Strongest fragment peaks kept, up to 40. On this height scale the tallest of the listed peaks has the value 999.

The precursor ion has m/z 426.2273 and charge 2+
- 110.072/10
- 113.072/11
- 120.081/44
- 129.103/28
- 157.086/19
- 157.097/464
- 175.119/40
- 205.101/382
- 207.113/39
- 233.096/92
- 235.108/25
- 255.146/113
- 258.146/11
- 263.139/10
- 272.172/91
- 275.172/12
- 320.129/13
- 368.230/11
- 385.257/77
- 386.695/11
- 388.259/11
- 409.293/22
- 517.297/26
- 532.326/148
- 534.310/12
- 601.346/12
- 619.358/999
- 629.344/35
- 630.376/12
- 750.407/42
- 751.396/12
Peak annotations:
175.119 y1 +R
272.172 y2 +P
385.257 y3 +L
532.326 y4 +F
619.358 y5 +S
233.096 b2 +TM
320.129 b3 +S
255.146 y2-NH3
368.230 y3-NH3
601.346 y5-H2O
205.101 a2
207.113 internal-SF-CO
235.108 internal-SF
120.081 F immonium
Assignment: TMSFLPR
Confidence in the match: 0.99
Alternatives: n/a
Elemental formula: C38H62N10O10S
Observed mass: 850.440 Da

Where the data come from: Organism: Homo sapiens. Spectra were acquired by HCD fragmentation.